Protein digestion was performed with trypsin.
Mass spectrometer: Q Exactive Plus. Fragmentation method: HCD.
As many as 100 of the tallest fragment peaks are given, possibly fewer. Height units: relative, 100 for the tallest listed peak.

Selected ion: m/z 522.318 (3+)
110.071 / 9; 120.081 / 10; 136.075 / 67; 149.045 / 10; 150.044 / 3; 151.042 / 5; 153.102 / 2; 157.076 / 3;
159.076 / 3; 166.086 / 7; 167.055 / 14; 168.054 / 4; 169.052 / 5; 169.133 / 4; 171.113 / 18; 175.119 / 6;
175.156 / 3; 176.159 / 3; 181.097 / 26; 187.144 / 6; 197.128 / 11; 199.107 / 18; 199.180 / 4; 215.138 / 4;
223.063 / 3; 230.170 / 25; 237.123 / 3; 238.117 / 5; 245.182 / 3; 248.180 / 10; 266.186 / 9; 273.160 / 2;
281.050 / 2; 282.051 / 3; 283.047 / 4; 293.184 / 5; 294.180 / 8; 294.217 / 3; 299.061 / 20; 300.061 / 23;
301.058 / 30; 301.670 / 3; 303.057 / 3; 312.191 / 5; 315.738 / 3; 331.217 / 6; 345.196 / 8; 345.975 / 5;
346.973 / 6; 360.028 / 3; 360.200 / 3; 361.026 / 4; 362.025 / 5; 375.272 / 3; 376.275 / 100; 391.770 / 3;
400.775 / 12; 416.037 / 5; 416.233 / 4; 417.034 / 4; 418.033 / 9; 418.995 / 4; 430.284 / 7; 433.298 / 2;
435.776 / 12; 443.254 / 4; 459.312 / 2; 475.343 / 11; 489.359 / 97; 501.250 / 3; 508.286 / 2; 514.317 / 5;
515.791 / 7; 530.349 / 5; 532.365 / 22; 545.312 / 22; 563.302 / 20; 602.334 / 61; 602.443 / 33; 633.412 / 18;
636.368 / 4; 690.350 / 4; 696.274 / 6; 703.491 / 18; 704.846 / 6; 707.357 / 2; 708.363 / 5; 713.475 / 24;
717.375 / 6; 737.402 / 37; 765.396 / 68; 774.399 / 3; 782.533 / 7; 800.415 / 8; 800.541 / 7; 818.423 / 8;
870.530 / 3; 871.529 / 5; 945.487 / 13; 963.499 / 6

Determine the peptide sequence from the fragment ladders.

The precursor m/z of 522.318 at charge 3+ translates to a neutral mass of 1563.932 Da.

y series, C-terminal end first, starting from the mass of water plus a proton (19.018):
y1 376.275: +357.257 = K(+229.16)
y2 489.359: +113.084 = L/I
y3 602.443: +113.084 = L/I
y4 703.491: +101.048 = T
y5 800.541: +97.050 = P
Last y ion to MH+: 764.40 = residues not identified by this step

b-ion ladder, read starting at the N-terminus, from a single proton (1.007):
b1 331.217: +330.210 = T with the terminal +229.16
b2 430.284: +99.067 = V
b3 545.312: +115.028 = D
b4 602.334: +57.022 = G
b5 765.396: +163.062 = Y
b7 963.499: +198.103 = possibly P + T (order not shown)
From the last b ion up to MH+ less water: 583.43 = residues not identified by this step

The match is the peptide [TMT6plex]-TVDGYPTIIK[TMT6plex]. Its calculated mass is 1563.928 Da. The masses do not tell L from I, so that choice is not read from the ladders.

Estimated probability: 99%
Peak assignments:
* 376.28 = y1
* 489.36 = y2
* 765.40 = b5
* 136.08 = immonium Y
* 602.33 = b4
* 737.40 = a5
* 602.44 = y3
* 181.10 = internal PT-H2O
* 230.17 = intact tag
* 545.31 = b3
* 703.49 = y4
* 171.11 = internal PT-CO
* 199.11 = internal PT
* 945.49 = b7-H2O
* 400.78 = y5^2
* 197.13 = internal TI-H2O
* 294.18 = internal PTI-H2O
* 800.54 = y5
* 782.53 = y5-H2O
* 430.28 = b2
* 331.22 = b1
* 963.50 = b7
* 187.14 = internal TI-CO
* 312.19 = internal PTI
* 215.14 = internal TI
* 391.77 = y5-H2O^2
* 245.18 = y2^2